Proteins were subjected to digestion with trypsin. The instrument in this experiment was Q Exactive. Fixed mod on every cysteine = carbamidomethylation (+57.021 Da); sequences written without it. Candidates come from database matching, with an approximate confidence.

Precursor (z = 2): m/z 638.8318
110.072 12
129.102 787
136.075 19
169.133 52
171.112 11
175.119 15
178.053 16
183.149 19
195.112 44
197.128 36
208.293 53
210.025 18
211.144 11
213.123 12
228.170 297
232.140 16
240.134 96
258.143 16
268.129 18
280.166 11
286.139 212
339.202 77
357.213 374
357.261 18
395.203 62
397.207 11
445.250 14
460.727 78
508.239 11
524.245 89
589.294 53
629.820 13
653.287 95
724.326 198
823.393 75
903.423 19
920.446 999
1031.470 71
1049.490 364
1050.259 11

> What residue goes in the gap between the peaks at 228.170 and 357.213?
The residue matching the gap of 129.043 is glutamate (E), residue mass 129.043.

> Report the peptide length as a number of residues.
Peptide length = 11 residues.

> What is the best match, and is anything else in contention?
VKEPVAEEYGR, 99%

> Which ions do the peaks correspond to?
136.08 Imm-Y
169.13 PV-CO internal
171.11 VA internal
175.12 y1
197.13 PV internal
211.14 b2-NH3
228.17 b2
232.14 y2
240.13 KE-H2O internal
258.14 KE internal
339.20 b3-H2O
357.21 b3
395.20 y3
397.21 EPVA internal
460.73 y8 2+
524.25 y4
589.29 y10 2+
629.82 prec-H2O 2+
653.29 y5
724.33 y6
823.39 y7
903.42 y8-NH3
920.45 y8
1031.47 y9-H2O
1049.49 y9